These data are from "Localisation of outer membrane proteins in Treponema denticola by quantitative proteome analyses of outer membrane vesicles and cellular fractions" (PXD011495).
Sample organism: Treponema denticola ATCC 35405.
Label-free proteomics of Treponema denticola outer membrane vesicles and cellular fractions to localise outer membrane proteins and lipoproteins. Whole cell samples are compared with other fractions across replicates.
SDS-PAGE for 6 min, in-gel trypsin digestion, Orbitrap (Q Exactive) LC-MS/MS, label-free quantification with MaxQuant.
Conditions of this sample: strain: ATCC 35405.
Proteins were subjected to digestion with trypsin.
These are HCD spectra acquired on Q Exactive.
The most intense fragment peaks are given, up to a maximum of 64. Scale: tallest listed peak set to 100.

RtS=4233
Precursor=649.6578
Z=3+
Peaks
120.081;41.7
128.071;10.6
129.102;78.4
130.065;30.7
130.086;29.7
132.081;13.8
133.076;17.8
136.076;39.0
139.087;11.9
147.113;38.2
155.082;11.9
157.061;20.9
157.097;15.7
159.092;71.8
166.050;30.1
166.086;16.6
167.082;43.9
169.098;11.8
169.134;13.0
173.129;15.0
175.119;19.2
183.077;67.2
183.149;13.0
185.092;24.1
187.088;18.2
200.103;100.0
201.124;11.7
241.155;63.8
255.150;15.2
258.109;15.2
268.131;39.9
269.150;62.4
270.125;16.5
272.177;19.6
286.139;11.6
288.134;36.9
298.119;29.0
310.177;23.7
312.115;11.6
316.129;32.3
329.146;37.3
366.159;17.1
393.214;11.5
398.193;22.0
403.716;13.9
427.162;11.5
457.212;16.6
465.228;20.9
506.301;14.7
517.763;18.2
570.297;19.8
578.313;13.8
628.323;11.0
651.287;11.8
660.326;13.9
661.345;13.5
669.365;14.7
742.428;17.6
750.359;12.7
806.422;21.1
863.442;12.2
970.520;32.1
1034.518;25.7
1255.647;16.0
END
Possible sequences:
#1 AQEWLPSTPMHVIM(ox)YK	99%
Mods: oxidation on M14; Calculated mass: 1945.9430 Da; Precursor error: +4.4 ppm; Intensity explained: 52%; Bonds covered: 10 of 15; Source protein: Glutamate--tRNA ligase (gltX, Q73R87); Location: 214-229; Taxon: Treponema denticola; Precursor neutral mass: 1945.952 Da
Assignments: 200.10 (b2) | 129.10 (y1-18) | 159.09 (immonium W) | 183.08 (b2-17) | 268.13 (PST-18 internal) | 136.08 (immonium Y) | 147.11 (y1) | 329.15 (b3) | 970.52 (y8-64) | 130.09 (y1-17) | 1034.52 (y8) | 310.18 (y2) | 806.42 (y6) | 465.23 (PMHV internal) | 570.30 (y4) | 517.76 (y8^2) | 742.43 (y6-64) | 366.16 (PMH internal) | 457.21 (y3) | 1255.65 (y11-64) | 506.30 (y4-64) | 669.37 (y5) | 403.72 (y6^2) | 660.33 (y11^2) | 578.31 (PMHVI internal) | 312.12 (b3-17) | 286.14 (PST internal) | 393.21 (y3-64) | 628.32 (precursor-64^3)